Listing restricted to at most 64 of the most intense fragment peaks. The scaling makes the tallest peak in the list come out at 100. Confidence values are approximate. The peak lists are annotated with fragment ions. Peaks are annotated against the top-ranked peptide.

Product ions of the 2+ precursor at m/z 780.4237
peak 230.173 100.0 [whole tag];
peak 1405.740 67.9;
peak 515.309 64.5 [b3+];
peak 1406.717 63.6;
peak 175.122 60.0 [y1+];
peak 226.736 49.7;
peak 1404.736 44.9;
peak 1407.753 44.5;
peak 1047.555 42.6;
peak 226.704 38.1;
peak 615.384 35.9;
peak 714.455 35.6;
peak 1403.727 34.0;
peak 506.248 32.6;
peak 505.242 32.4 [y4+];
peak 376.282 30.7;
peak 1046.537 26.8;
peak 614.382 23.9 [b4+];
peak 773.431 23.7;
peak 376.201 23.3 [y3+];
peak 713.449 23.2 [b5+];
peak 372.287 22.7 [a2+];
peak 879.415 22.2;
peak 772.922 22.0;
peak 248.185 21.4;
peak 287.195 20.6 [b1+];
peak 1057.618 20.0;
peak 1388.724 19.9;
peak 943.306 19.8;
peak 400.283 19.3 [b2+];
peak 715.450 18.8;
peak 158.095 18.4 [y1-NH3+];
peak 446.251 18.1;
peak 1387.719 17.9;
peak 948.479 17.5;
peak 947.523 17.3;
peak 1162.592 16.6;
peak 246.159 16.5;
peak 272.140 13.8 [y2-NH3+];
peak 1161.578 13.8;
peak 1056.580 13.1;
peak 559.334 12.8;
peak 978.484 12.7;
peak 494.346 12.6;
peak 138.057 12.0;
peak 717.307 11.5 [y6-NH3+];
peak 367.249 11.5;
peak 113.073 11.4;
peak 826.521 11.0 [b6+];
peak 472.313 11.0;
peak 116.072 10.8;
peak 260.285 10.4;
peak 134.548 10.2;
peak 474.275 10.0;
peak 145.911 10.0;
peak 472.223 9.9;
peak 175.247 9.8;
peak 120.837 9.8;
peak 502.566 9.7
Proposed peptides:
1. [+229.1629]-GIDVVLNDESNR (prob. 99%)
Mods: a TMT 6/10/11-plex tag on the N-terminus; Precursor mass error: +11.2 ppm; Explained intensity: 30%; Cleavages seen: 9 of 11; Neutral mass: 1558.833 Da; Residues the ladder does not order: N7-D8, S10-N11

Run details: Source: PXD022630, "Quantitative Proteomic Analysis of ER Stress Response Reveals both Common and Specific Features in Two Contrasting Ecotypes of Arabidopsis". This one is from Arabidopsis thaliana. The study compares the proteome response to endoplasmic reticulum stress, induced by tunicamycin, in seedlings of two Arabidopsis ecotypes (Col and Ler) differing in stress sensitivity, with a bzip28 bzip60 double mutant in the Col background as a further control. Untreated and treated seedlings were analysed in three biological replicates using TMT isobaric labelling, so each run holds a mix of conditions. Recorded for this sample: material: whole seedlings. Protease: trypsin. Acquisition details: instrument Q Exactive, fragmentation HCD.